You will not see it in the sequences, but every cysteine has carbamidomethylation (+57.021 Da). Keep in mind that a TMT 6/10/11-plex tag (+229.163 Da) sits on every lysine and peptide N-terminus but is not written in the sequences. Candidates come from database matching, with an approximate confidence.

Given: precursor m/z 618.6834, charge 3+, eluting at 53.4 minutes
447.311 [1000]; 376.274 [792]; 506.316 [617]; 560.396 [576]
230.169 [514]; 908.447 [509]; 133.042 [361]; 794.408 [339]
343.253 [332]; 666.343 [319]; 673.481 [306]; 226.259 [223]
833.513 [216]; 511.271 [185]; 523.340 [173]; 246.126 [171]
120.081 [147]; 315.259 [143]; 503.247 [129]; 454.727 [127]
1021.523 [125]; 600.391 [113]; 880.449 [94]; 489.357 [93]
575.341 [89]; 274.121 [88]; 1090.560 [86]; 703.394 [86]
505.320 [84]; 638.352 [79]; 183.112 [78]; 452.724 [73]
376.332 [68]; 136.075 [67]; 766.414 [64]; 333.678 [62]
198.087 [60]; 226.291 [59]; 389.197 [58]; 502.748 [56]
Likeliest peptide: IYCQNLCLLAK - 0.99
Chemical formula: C77[13C]8H142N18[15N]2O21S2
Calculated monoisotopic mass: 1853.0309 Da
Explained intensity: 77%
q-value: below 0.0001
Neutral mass: 1853.028 Da
What each peak is:
447.311 [1000] <y2>; 376.274 [792] <y1>; 506.316 [617] <b2>; 560.396 [576] <y3>
230.169 [514] <intact tag>; 908.447 [509] <b5>; 133.042 [361] <imm C(cam)>; 794.408 [339] <b4>
343.253 [332] <b1>; 666.343 [319] <b3>; 673.481 [306] <y4>; 226.259 [223] <?>
833.513 [216] <y5>; 511.271 [185] <?>; 523.340 [173] <?>; 246.126 [171] <int. LC-CO>
120.081 [147] <?>; 315.259 [143] <a1>; 503.247 [129] <?>; 454.727 [127] <?>
1021.523 [125] <b6>; 600.391 [113] <?>; 880.449 [94] <a5>; 489.357 [93] <?>
575.341 [89] <?>; 274.121 [88] <int. LC>; 1090.560 [86] <?>; 703.394 [86] <?>
505.320 [84] <?>; 638.352 [79] <a3>; 183.112 [78] <?>; 452.724 [73] <?>
376.332 [68] <?>; 136.075 [67] <imm Y>; 766.414 [64] <a4>; 333.678 [62] <?>
198.087 [60] <?>; 226.291 [59] <?>; 389.197 [58] <?>; 502.748 [56] <?>

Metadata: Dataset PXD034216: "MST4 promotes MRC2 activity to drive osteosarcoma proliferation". The sample derives from Homo sapiens. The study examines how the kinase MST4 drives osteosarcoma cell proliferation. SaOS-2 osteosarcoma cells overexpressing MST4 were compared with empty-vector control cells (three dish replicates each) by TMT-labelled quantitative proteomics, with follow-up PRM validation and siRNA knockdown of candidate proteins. Recorded for this sample: strain: SaOS-2; material: osteosarcoma cells; tmt mix: MST4 overexpression and empty vector control, three replicates each. Protease: trypsin. Fragmentation by HCD; spectra measured on Orbitrap Fusion.